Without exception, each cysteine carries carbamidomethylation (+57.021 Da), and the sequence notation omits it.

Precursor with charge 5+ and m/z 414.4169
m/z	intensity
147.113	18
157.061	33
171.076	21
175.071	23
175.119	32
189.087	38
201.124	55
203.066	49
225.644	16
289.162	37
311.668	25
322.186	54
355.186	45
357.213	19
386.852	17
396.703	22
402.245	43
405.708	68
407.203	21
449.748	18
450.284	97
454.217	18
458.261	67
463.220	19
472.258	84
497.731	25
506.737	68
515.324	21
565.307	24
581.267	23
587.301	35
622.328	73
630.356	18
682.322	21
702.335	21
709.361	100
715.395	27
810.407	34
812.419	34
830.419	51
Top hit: KTDLEKDIISDTSGDFRK
Chance of being right: 0.99
Elemental formula: C88H146N24O33
Precursor error: -0.1 ppm
Residues the ladder does not order: K1-L4, F16-R17
Ion assignments:
ion	m/z
y1	147.113
int. TS-H2O	171.076
int. SD-CO	175.071
int. TS	189.087
int. IS	201.124
int. SD	203.066
y3++	225.644
y5++	311.668
y6++	355.186
int. KDI	357.213
y7-H2O++	396.703
y7++	405.708
b7-NH3++	407.203
y3	450.284
y8-H2O++	454.217
b4	458.261
y8++	463.220
b8++	472.258
y9-H2O++	497.731
y9++	506.737
y4	565.307
b5	587.301
y5	622.328
y6	709.361
b6	715.395
y7	810.407
b7-H2O	812.419
b7	830.419

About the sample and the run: In terms of species, the sample is from Homo sapiens. For these spectra the fragmentation method was HCD.